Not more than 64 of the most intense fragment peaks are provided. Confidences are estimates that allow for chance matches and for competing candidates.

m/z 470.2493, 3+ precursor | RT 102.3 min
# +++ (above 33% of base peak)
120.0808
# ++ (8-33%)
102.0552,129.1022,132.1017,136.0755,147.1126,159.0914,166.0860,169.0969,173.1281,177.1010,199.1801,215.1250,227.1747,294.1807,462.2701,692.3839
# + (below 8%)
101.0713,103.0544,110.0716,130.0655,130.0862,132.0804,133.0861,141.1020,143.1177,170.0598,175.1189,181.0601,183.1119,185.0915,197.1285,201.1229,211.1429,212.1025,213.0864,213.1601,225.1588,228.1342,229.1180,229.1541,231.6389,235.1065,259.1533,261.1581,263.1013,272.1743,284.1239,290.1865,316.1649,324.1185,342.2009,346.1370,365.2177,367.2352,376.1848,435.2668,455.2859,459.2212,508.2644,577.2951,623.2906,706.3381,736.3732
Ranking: {"LILDFTEDPAFK": "confident, 99%"}
Chemical formula: C67H101N13O20; Theoretical neutral mass: 1407.7286 Da; Precursor error: -1.8 ppm; Intensity explained: 62%; Bonds covered: 8 of 11; Protein: Voltage-dependent calcium channel subunit alpha-2/delta-1a isoform X1 (cacna2d1a, A0A8M3ARM5); Location: 146-157; Protein's organism: Danio rerio; Neutral mass: 1407.726 Da; Order not fixed by the main ion series: L3-D4, F5-T6
Fragment assignments: 102.0552 -> immonium E, 120.0808 -> immonium F, 129.1022 -> y1-H2O, 130.0862 -> y1-NH3, 141.1020 -> internal PA-CO, 147.1126 -> y1, 169.0969 -> internal PA, 183.1119 -> y3²⁺, 185.0915 -> internal DP-CO, 199.1801 -> a2, 201.1229 -> internal LD-CO, 213.0864 -> internal DP, 227.1747 -> b2, 229.1180 -> internal LD, 231.6389 -> y4²⁺, 235.1065 -> internal DF-CO, 263.1013 -> internal DF, 284.1239 -> internal DPA, 294.1807 -> y2, 316.1649 -> internal PAF, 342.2009 -> internal ILD, 365.2177 -> y3, 376.1848 -> internal LDF, 455.2859 -> b4, 462.2701 -> y4, 577.2951 -> y5, 706.3381 -> y6

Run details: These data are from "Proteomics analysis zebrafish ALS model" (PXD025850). Taxonomy: Danio rerio. Sample details: material: whole larvae; time: 6 days post fertilization. The digesting enzyme was trypsin. The spectra were recorded on Q Exactive.